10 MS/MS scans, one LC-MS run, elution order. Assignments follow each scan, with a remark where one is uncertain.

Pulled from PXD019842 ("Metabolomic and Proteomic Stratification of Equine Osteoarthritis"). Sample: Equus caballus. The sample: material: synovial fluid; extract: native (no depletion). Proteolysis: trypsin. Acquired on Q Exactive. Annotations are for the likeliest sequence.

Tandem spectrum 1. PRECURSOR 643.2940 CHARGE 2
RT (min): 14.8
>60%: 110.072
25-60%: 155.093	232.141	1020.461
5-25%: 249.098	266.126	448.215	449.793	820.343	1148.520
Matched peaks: 110.072 -> immonium H, 232.141 -> y(2), 249.098 -> b(2)-NH3, 266.126 -> b(2), 448.215 -> y(4), 820.343 -> y(7), 1020.461 -> y(9), 1148.520 -> y(10)
What it could be:
  HQTVEQN[Deamidated]TDGR: high
  HQTVEQ[Deamidated]NTDGR: very low
Modified residues: deamidation on N7 | Backbone bonds with an ion: 5 of 10

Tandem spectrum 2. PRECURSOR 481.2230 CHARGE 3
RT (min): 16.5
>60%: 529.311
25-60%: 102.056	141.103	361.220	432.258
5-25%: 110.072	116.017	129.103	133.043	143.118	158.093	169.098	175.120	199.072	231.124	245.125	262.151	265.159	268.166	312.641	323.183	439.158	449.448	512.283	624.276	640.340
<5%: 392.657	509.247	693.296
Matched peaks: 102.056 -> immonium E, 110.072 -> immonium H, 133.043 -> immonium C(cam), 141.103 -> PA-CO internal, 158.093 -> y(1)-NH3, 169.098 -> PA internal, 175.120 -> y(1), 245.125 -> y(2)-NH3, 262.151 -> y(2), 265.159 -> y(5)++, 268.166 -> PAV internal, 312.641 -> b(5)++, 323.183 -> b(2), 361.220 -> y(3), 392.657 -> b(6)++, 432.258 -> y(4), 439.158 -> HGED internal, 509.247 -> b(4), 512.283 -> y(5)-NH3, 529.311 -> y(5), 624.276 -> b(5), 640.340 -> y(6)-H2O
What it could be:
  [Carbamidomethyl]-KHGEDC[Carbamidomethyl]EPAVSR: moderate
  KH[Carbamidomethyl]GEDC[Carbamidomethyl]EPAVSR: very low

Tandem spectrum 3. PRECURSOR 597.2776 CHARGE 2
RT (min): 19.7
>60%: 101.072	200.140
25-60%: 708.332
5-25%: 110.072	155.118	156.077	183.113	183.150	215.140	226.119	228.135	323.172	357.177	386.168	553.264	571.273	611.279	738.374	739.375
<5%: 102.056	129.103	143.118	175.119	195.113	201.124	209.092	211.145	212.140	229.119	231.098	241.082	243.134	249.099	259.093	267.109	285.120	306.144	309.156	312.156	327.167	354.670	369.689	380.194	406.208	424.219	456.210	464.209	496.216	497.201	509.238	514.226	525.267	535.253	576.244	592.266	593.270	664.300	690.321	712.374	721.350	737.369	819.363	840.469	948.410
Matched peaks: 101.072 -> a(1), 102.056 -> immonium E, 110.072 -> immonium H, 156.077 -> y(1), 195.113 -> PP internal, 200.140 -> a(2), 201.124 -> VE-CO internal, 226.119 -> PQ internal, 228.135 -> b(2), 229.119 -> VE internal, 231.098 -> TE internal, 241.082 -> EE-H2O internal, 259.093 -> EE internal, 267.109 -> y(2)-H2O, 285.120 -> y(2), 306.144 -> y(5)++, 309.156 -> PQT-H2O internal, 323.172 -> PPQ internal, 327.167 -> PQT internal, 354.670 -> y(6)++, 357.177 -> b(3), 386.168 -> y(3), 424.219 -> PPQT internal, 456.210 -> PQTE internal, 496.216 -> y(4)-H2O, 497.201 -> y(4)-NH3, 514.226 -> y(4), 553.264 -> PPQTE internal, 593.270 -> y(5)-H2O, 611.279 -> y(5), 690.321 -> y(6)-H2O, 708.332 -> y(6), 819.363 -> y(7)-H2O, 948.410 -> y(8)-H2O
What it could be:
  [Carbamidomethyl]-AVEEPPQTEH: moderate

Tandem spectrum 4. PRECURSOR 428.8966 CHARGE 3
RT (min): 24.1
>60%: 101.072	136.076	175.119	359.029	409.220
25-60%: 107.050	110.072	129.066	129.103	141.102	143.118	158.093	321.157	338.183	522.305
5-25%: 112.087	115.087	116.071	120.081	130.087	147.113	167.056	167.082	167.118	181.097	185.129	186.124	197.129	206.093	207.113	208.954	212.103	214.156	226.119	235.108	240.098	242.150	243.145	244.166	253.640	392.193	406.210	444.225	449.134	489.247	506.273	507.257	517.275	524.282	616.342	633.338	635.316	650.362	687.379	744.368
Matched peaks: 101.072 -> immonium Q, 112.087 -> immonium R-NH3, 136.076 -> immonium Y, 158.093 -> y(1)-NH3, 175.119 -> y(1), 185.129 -> LA internal, 186.124 -> b(1), 207.113 -> AY-CO internal, 214.156 -> QL-CO internal, 226.119 -> b(2)-NH3, 235.108 -> AY internal, 242.150 -> QL internal, 243.145 -> b(2), 321.157 -> y(2)-NH3, 338.183 -> y(2), 392.193 -> y(3)-NH3, 406.210 -> b(3), 409.220 -> y(3), 489.247 -> b(4)-H2O, 507.257 -> b(4), 522.305 -> y(4), 633.338 -> y(5)-NH3, 635.316 -> b(5), 650.362 -> y(5)
What it could be:
  [Carbamidomethyl]-KGYTQQLAYR: moderate
  K[Carbamidomethyl]GYTQQLAYR: very low

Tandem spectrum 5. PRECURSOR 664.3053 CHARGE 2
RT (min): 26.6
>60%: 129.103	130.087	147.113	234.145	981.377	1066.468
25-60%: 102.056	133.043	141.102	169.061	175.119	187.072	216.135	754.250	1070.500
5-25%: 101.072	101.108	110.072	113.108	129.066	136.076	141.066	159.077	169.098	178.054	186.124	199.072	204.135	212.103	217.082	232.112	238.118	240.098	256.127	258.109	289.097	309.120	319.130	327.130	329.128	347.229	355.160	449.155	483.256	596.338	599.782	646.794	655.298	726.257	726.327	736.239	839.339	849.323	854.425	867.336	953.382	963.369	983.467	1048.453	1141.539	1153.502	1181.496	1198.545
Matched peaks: 101.072 -> GA-CO internal, 101.108 -> immonium K, 102.056 -> a(1), 129.066 -> GA internal, 129.103 -> y(1)-H2O, 130.087 -> y(1)-NH3, 147.113 -> y(1), 159.077 -> a(2), 169.061 -> b(2)-H2O, 187.072 -> b(2), 199.072 -> SE-H2O internal, 216.135 -> y(2)-H2O, 217.082 -> SE internal, 234.145 -> y(2), 240.098 -> b(3)-H2O, 258.109 -> b(3), 327.130 -> b(4)-H2O, 347.229 -> y(3), 599.782 -> y(11)++, 655.298 -> prec-H2O++, 726.257 -> a(7), 736.239 -> b(7)-H2O, 754.250 -> b(7), 839.339 -> a(8), 849.323 -> b(8)-H2O, 854.425 -> y(7), 867.336 -> b(8), 953.382 -> a(9), 963.369 -> b(9)-H2O, 981.377 -> b(9), 983.467 -> y(8), 1070.500 -> y(9), 1141.539 -> y(10), 1153.502 -> a(11), 1181.496 -> b(11)
What it could be:
  EGASEEEINLSK + a sodium ion in place of a proton (+21.982 Da) (site open): high

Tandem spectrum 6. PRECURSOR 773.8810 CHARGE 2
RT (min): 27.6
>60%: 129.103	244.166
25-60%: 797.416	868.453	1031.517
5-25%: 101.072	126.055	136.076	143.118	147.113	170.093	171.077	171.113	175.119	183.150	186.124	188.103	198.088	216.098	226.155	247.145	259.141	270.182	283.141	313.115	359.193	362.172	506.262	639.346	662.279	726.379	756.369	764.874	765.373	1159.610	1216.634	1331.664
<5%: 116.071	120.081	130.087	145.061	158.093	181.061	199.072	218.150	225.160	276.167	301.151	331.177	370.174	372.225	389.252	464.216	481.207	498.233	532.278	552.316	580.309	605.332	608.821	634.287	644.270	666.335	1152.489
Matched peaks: 101.072 -> a(1), 136.076 -> immonium Y, 158.093 -> y(1)-NH3, 175.119 -> y(1), 186.124 -> GK internal, 188.103 -> a(2), 198.088 -> b(2)-H2O, 199.072 -> b(2)-NH3, 216.098 -> b(2), 259.141 -> y(2)-NH3, 276.167 -> y(2), 301.151 -> N[Deamidated]GK internal, 313.115 -> b(3)-H2O, 372.225 -> y(3)-NH3, 389.252 -> y(3), 464.216 -> N[Deamidated]GKY internal, 552.316 -> y(4), 580.309 -> y(10)++, 608.821 -> y(11)++, 639.346 -> y(5), 662.279 -> b(6)-NH3, 666.335 -> y(12)++, 726.379 -> y(6), 764.874 -> prec-H2O++, 765.373 -> prec-NH3++, 797.416 -> y(7), 868.453 -> y(8), 1031.517 -> y(9), 1159.610 -> y(10), 1216.634 -> y(11), 1331.664 -> y(12)
What it could be:
  QSN[Deamidated]GKYAASSYLTR: very high
Modified residues: deamidation on N3 | Backbone bonds with an ion: 12 of 13 | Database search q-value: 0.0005

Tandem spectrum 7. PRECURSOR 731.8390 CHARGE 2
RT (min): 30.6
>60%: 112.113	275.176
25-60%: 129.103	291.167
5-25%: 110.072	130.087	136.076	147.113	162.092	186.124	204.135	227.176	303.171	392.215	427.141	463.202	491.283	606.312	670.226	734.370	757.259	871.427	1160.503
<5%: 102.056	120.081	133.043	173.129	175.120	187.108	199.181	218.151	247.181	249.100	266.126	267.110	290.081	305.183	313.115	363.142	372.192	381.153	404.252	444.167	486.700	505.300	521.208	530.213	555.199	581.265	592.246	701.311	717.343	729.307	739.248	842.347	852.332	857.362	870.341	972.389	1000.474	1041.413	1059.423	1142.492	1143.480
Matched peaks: 102.056 -> immonium E, 110.072 -> immonium H, 129.103 -> y(1)-H2O, 130.087 -> y(1)-NH3, 133.043 -> immonium C(cam), 136.076 -> immonium Y, 147.113 -> y(1), 162.092 -> a(1), 186.124 -> y(2)-H2O, 187.108 -> y(2)-NH3, 204.135 -> y(2), 249.100 -> EH-H2O internal, 266.126 -> HQ internal, 267.110 -> EH internal, 275.176 -> a(2), 290.081 -> C[Carbamidomethyl]E internal, 291.167 -> y(3), 303.171 -> b(2), 381.153 -> HQD internal, 404.252 -> y(4), 427.141 -> C[Carbamidomethyl]EH internal, 463.202 -> b(3), 486.700 -> b(7)++, 491.283 -> y(5), 521.208 -> b(8)-H2O++, 530.213 -> b(8)++, 555.199 -> C[Carbamidomethyl]EHQ internal, 592.246 -> b(4), 606.312 -> y(6), 701.311 -> a(5), 717.343 -> y(7)-NH3, 729.307 -> b(5), 734.370 -> y(7), 857.362 -> b(6), 871.427 -> y(8), 972.389 -> b(7), 1000.474 -> y(9), 1041.413 -> b(8)-H2O, 1059.423 -> b(8), 1142.492 -> y(10)-H2O, 1143.480 -> y(10)-NH3, 1160.503 -> y(10)
What it could be:
  [Delta:H(2)C(2)]-YIC[Carbamidomethyl]EHQDSISGK: moderate

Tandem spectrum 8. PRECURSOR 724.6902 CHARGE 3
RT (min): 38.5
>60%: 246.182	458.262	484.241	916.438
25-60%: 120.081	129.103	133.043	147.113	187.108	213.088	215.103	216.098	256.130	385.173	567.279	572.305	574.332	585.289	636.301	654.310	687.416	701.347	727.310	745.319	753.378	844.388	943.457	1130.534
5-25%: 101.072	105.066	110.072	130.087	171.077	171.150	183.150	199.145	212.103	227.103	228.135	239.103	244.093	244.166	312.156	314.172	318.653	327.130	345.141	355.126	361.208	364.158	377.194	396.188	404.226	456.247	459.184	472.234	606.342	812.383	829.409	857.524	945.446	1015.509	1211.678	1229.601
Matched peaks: 101.072 -> immonium Q, 129.103 -> y(1)-H2O, 130.087 -> y(1)-NH3, 133.043 -> immonium C(cam), 147.113 -> y(1), 171.150 -> VV-CO internal, 187.108 -> VS internal, 199.145 -> VV internal, 212.103 -> NP internal, 213.088 -> PD internal, 215.103 -> VD internal, 216.098 -> SQ internal, 227.103 -> PE internal, 228.135 -> a(2), 244.093 -> EN internal, 246.182 -> y(2), 256.130 -> b(2), 312.156 -> PDV internal, 314.172 -> VVD internal, 327.130 -> NPD internal, 345.141 -> SQE internal, 361.208 -> y(3), 385.173 -> b(3), 456.247 -> a(4), 458.262 -> y(4), 459.184 -> SQEN internal, 484.241 -> b(4), 567.279 -> b(5)-H2O, 572.305 -> y(5), 585.289 -> b(5), 701.347 -> y(6), 727.310 -> b(6)-H2O, 745.319 -> b(6), 812.383 -> y(7)-NH3, 829.409 -> y(7), 844.388 -> b(7), 916.438 -> y(8), 943.457 -> b(8), 1015.509 -> y(9), 1130.534 -> y(10), 1229.601 -> y(11)
What it could be:
  [Carbamidomethyl]-TPEVTC[Carbamidomethyl]VVVDVSQENPDVK: moderate

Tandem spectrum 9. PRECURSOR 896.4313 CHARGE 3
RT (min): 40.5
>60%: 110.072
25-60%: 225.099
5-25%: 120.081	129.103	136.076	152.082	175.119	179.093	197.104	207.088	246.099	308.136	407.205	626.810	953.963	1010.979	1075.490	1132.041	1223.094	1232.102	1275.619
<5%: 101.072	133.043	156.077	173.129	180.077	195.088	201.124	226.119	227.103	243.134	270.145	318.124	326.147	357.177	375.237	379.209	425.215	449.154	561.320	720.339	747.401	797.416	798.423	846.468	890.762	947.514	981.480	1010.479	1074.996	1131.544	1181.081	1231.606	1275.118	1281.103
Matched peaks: 101.072 -> immonium Q, 110.072 -> immonium H, 133.043 -> immonium C(cam), 136.076 -> immonium Y, 173.129 -> TV-CO internal, 175.119 -> y(1), 197.104 -> a(2), 201.124 -> TV internal, 207.088 -> b(2)-H2O, 225.099 -> b(2), 227.103 -> PQ[Deamidated] internal, 243.134 -> LE internal, 308.136 -> b(3)-H2O, 318.124 -> y(2)-NH3, 326.147 -> b(3), 357.177 -> LEN internal, 407.205 -> b(4)-H2O, 425.215 -> b(4), 561.320 -> y(4), 626.810 -> y(9)++, 890.762 -> prec-NH3+++, 953.963 -> y(15)++, 981.480 -> y(7), 1010.979 -> y(16)++, 1075.490 -> y(17)++, 1132.041 -> y(18)++, 1223.094 -> y(20)-H2O++, 1231.606 -> b(11)-H2O, 1232.102 -> y(20)++, 1275.619 -> y(21)++
What it could be:
  HSTVLENLPQ[Deamidated]EADRDEYQLLC[Carbamidomethyl]R: moderate
  HSTVLEN[Deamidated]LPQEADRDEYQLLC[Carbamidomethyl]R: very low

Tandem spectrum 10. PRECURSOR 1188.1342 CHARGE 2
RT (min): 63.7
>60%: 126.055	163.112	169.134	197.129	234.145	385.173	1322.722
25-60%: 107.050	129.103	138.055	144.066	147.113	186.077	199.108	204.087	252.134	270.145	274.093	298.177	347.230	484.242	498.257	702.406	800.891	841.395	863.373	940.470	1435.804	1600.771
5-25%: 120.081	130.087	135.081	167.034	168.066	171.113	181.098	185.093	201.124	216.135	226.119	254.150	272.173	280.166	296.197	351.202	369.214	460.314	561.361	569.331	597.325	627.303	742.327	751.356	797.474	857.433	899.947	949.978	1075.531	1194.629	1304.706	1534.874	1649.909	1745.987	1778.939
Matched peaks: 129.103 -> y(1)-H2O, 130.087 -> y(1)-NH3, 147.113 -> y(1), 169.134 -> a(2), 171.113 -> PT-CO internal, 181.098 -> PT-H2O internal, 197.129 -> b(2), 199.108 -> PT internal, 201.124 -> LS internal, 216.135 -> y(2)-H2O, 234.145 -> y(2), 252.134 -> PTA-H2O internal, 270.145 -> PTA internal, 280.166 -> b(3)-H2O, 298.177 -> b(3), 347.230 -> y(3), 351.202 -> b(4)-H2O, 369.214 -> b(4), 385.173 -> PTAD internal, 460.314 -> y(4), 484.242 -> b(5), 498.257 -> PTADL internal, 561.361 -> y(5), 569.331 -> a(6), 597.325 -> b(6), 627.303 -> PTADLE internal, 841.395 -> b(8), 940.470 -> b(9), 1304.706 -> y(12)-H2O, 1322.722 -> y(12), 1435.804 -> y(13), 1534.874 -> y(14), 1600.771 -> b(15), 1649.909 -> y(15), 1778.939 -> y(16)
What it could be:
  VPTADLEDVLPLAEDITTILSK with a sodium ion in place of a proton (+21.982 Da) (unlocalised): high